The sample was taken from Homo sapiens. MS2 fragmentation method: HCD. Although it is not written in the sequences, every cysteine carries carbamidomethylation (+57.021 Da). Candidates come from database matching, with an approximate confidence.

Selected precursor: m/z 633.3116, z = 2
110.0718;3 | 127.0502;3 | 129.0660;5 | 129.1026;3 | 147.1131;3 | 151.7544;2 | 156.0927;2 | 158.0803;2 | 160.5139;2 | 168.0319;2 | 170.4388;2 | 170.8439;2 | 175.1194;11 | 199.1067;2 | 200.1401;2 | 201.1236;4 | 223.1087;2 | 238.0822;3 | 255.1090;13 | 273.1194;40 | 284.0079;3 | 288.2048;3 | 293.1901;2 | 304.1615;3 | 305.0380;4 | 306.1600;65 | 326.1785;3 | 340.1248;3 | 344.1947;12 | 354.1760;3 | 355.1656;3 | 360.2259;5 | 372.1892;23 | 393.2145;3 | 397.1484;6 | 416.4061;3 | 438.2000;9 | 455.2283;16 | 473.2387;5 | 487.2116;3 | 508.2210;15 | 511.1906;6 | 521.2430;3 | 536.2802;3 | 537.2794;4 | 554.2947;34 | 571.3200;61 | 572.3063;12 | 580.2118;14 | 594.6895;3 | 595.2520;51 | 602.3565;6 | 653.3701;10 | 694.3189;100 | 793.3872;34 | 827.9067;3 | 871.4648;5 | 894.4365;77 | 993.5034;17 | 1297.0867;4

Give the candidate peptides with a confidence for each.
GSQVTVVSSDMR
Estimated confidence: confident

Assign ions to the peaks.
127.05 [b2-H2O+], 175.12 [y1+], 201.12 [internal VT], 255.11 [b3-H2O+], 273.12 [b3+], 306.16 [y2+], 344.19 [a4+], 354.18 [b4-H2O+], 355.17 [b4-NH3+], 372.19 [b4+], 455.23 [b5-H2O+], 473.24 [b5+], 508.22 [y4+], 554.29 [b6-H2O+], 572.31 [b6+], 595.25 [y5+], 653.37 [b7-H2O+], 694.32 [y6+], 793.39 [y7+], 894.44 [y8+], 993.50 [y9+]

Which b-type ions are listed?
b3, b4, b5 and b6.